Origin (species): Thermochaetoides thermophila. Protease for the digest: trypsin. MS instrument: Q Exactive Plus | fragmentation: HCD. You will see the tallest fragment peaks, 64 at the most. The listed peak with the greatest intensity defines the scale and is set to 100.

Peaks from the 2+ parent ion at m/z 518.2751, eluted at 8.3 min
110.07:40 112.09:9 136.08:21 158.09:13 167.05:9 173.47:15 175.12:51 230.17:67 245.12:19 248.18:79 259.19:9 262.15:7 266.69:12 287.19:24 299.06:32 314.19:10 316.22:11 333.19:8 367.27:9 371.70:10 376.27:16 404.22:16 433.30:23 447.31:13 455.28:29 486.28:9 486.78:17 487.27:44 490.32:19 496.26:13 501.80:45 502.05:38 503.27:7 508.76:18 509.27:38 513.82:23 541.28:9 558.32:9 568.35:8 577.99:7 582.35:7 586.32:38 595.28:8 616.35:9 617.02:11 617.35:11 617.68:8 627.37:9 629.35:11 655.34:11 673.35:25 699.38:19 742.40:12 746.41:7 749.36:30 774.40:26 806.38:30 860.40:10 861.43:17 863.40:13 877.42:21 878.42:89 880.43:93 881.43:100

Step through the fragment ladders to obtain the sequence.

A neutral mass of 1034.536 Da follows from the precursor at m/z 518.2751 with charge 2+.

The y ladder begins at 19.018 (water plus a proton) and is read from the C-terminus:
y1 175.12: +156.10 = R
y2 262.15: +87.03 = S
y? 749.36: +487.21 = a gap, left open
Delta mass, final y ion to intact peptide (MH+): 286.18 = G with the terminal +229.16

Beginning at a proton (1.007), read the b ions from the N-terminus:
b1 287.19: +286.18 = G with the terminal +229.16
b3 455.28: +168.09 = a gap (could be A + P, in either order)
b4 586.32: +131.04 = M
b5 673.35: +87.03 = S
b6 774.40: +101.05 = T
b7 861.43: +87.03 = S
Subtracting water and the last b ion from MH+: 156.10 = R

Sequence with mass gaps: [+229.1629]-G(168.09 Da)MSTSR.

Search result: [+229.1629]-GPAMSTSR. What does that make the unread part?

168.09 = PA (calculated 168.090)
The peptide's calculated mass is 1034.538 Da.

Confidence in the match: 99%
Fragment assignments: y1 at 175.12 | y2 at 262.15 | y7 at 749.36 | b1 at 287.19 | b3 at 455.28 | b4 at 586.32 | b5 at 673.35 | b6 at 774.40 | b7 at 861.43 | y1-17 at 158.09 | y2-17 at 245.12 | b5-18 at 655.34 | a1 at 259.19 | a4 at 558.32 | a6 at 746.41 | parent-18^2 at 509.27 | immonium R-17 at 112.09 | cleaved tag at 230.17